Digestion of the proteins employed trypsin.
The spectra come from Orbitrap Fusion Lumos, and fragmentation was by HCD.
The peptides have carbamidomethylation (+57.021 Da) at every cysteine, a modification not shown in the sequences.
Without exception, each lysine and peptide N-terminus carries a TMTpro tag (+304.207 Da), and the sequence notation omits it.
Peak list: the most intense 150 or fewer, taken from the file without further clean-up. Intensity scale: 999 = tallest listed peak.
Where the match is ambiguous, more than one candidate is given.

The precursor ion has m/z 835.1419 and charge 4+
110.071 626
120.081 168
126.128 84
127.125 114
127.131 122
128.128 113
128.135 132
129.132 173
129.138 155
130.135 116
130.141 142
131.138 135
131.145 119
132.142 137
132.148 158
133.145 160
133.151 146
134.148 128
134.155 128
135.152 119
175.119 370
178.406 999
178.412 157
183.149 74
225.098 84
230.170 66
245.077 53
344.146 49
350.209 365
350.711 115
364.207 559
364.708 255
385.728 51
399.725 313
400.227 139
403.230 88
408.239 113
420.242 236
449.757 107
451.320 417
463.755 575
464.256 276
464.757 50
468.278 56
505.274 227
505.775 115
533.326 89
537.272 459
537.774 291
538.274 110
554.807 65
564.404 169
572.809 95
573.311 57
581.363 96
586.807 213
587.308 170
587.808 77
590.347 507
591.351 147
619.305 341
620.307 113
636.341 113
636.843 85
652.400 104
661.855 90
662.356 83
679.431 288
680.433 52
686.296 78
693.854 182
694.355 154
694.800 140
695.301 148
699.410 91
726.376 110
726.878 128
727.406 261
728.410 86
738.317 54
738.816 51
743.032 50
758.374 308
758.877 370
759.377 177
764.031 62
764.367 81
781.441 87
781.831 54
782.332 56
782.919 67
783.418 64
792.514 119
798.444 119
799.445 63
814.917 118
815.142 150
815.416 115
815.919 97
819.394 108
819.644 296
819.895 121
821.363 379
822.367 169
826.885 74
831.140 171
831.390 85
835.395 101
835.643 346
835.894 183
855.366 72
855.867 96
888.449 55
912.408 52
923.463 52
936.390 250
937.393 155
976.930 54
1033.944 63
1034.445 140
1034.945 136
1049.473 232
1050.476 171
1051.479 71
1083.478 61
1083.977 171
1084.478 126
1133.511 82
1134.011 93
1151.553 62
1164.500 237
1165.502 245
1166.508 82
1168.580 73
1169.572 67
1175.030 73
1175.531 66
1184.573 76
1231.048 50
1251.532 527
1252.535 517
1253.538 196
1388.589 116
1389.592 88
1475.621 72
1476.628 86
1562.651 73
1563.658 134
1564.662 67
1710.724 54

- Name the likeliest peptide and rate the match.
  - DLGHAQM[Oxidation]VVDELFSSHSDLDSDSELDR, firm

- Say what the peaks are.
  m/z 110.071: immonium H
m/z 463.755: b(6)^2
m/z 364.207: b(4)^2
m/z 1251.532: y(11)
m/z 1252.535: y(11) iso1
m/z 590.347: b(3)
m/z 537.272: b(7)^2
m/z 821.363: y(7)
m/z 758.877: b(11)^2 iso1
m/z 175.119: y(1)
m/z 619.305: y(5)
m/z 399.725: b(5)^2
m/z 758.374: b(11)^2
m/z 537.774: b(7)^2 iso1
m/z 464.256: b(6)^2 iso1
m/z 727.406: b(4)
m/z 364.708: b(4)^2 iso1
m/z 936.390: y(8)
m/z 1165.502: y(10) iso1
m/z 1164.500: y(10)
m/z 420.242: b(1)
m/z 1049.473: y(9)
m/z 586.807: b(8)^2
m/z 1253.538: y(11) iso2
m/z 693.854: b(10)^2
m/z 759.377: b(11)^2 iso2
m/z 129.132: reporter
m/z 1050.476: y(9) iso1
m/z 587.308: b(8)^2 iso1
m/z 822.367: y(7) iso1
m/z 120.081: immonium F
m/z 133.145: reporter
m/z 132.148: reporter
m/z 937.393: y(8) iso1
m/z 129.138: reporter
m/z 694.355: b(10)^2 iso1
m/z 695.301: y(12)^2 iso1
m/z 591.351: b(3) iso1
m/z 133.151: reporter
m/z 130.141: reporter
m/z 694.800: y(12)^2
m/z 1034.445: y(18)^2 iso1
m/z 400.227: b(5)^2 iso1
m/z 132.142: reporter
m/z 1034.945: y(18)^2 iso2
m/z 131.138: reporter
m/z 1563.658: y(14) iso1
m/z 128.135: reporter
m/z 134.148: reporter
m/z 134.155: reporter
m/z 127.131: reporter
m/z 798.444: b(5)
m/z 135.152: reporter
m/z 131.145: reporter
m/z 814.917: b(12)^2
m/z 130.135: reporter
m/z 1388.589: y(12)
m/z 815.416: b(12)^2 iso1
m/z 127.125: reporter
m/z 620.307: y(5) iso1
m/z 128.128: reporter
m/z 636.341: b(9)^2
m/z 538.274: b(7)^2 iso2
m/z 815.919: b(12)^2 iso2
m/z 855.867: y(15)^2 iso1
m/z 699.410: a(4)
m/z 533.326: b(2)
m/z 403.230: y(3)
m/z 1389.592: y(12) iso1
m/z 1476.628: y(13) iso1
m/z 728.410: b(4) iso1
m/z 636.843: b(9)^2 iso1
m/z 225.098: internal SH
m/z 126.128: reporter
m/z 1166.508: y(10) iso2
m/z 587.808: b(8)^2 iso2
m/z 1562.651: y(14)
m/z 855.366: y(15)^2
m/z 1475.621: y(13)
m/z 1051.479: y(9) iso2
m/z 1564.662: y(14) iso2
m/z 1033.944: y(18)^2
m/z 799.445: b(5) iso1
m/z 1083.478: y(19)^2
m/z 782.332: y(14)^2 iso1
m/z 888.449: b(13)^2
m/z 738.317: y(13)^2
m/z 781.831: y(14)^2
m/z 245.077: internal DE
m/z 738.816: y(13)^2 iso1
m/z 464.757: b(6)^2 iso2
m/z 344.146: internal VDE

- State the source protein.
  Nuclear pore complex protein Nup133 (NUP133, Q8WUM0), residues 533 to 559.

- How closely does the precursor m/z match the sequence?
  Compared with the calculated m/z (835.1417), the error amounts to +0.2 ppm.

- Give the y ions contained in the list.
  y1, y3, y5, y7, y8, y9, y10, y11, y12, y13, y14, y15, y18 and y19.